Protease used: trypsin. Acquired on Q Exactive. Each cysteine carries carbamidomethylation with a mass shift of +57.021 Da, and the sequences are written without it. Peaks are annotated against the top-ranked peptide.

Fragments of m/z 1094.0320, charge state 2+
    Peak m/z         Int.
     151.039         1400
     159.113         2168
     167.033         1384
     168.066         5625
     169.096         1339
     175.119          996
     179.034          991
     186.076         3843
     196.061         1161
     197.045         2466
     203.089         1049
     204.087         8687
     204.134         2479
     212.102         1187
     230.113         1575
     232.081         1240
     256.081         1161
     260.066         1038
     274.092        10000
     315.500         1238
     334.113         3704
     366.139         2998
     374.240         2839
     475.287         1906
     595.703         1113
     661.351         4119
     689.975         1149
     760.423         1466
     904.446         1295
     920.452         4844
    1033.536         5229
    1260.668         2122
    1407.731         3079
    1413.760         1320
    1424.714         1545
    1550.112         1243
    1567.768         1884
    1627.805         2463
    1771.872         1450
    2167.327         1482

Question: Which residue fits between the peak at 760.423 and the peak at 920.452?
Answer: They sit 160.029 apart, and that matches cysteine (C) with carbamidomethylation (residue mass 160.031).

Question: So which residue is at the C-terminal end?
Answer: Lysine, i.e. K.

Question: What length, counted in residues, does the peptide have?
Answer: It has 20 residues.

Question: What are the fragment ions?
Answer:
  204.134 y2 +GK
  374.240 y4 +GI
  475.287 y5 +T
  661.351 y7 +GE
  760.423 y8 +V
  920.452 y9 +C
  1033.536 y10 +L
  1260.668 y12 +NI
  1407.731 y13 +F
  1567.768 y14 +C
  169.096 b2-H2O
  159.113 a2

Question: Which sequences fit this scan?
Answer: SVTQGFCFNILCVGETGIGK
Reliability: 0.99